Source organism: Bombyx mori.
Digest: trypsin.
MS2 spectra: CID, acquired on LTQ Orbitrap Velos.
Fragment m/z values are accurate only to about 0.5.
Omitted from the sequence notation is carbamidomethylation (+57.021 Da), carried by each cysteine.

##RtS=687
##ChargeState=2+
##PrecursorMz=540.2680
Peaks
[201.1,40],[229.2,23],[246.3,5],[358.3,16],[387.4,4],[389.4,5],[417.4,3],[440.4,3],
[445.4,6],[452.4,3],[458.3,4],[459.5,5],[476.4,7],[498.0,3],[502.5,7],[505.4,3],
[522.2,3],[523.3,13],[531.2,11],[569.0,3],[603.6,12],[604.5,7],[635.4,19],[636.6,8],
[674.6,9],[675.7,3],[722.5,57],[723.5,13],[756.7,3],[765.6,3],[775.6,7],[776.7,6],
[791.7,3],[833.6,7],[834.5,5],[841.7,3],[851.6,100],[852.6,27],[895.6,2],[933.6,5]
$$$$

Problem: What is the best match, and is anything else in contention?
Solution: DIESPYEVK - 99%

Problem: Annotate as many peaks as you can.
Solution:
201.1 → a2
229.2 → b2
246.3 → y2
358.3 → b3
445.4 → b4
531.2 → precursor-H2O++
635.4 → y5
636.6 → y5 isotope
722.5 → y6
723.5 → y6 isotope
833.6 → y7-H2O
851.6 → y7
852.6 → y7 isotope
933.6 → b8

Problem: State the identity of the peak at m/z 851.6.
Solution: m/z 851.6 is due to y7, that is, the last 7 residues (ESPYEVK), charge 1+.

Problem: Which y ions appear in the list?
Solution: y2, y5, y6 and y7.

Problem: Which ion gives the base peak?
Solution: m/z 851.6 = y7; the last 7 residues (ESPYEVK), charge 1+.

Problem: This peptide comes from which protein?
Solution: GYF domain-containing protein (A0A8R2M064), residues 1408 to 1416 (not unique: other genes encoding it, 10).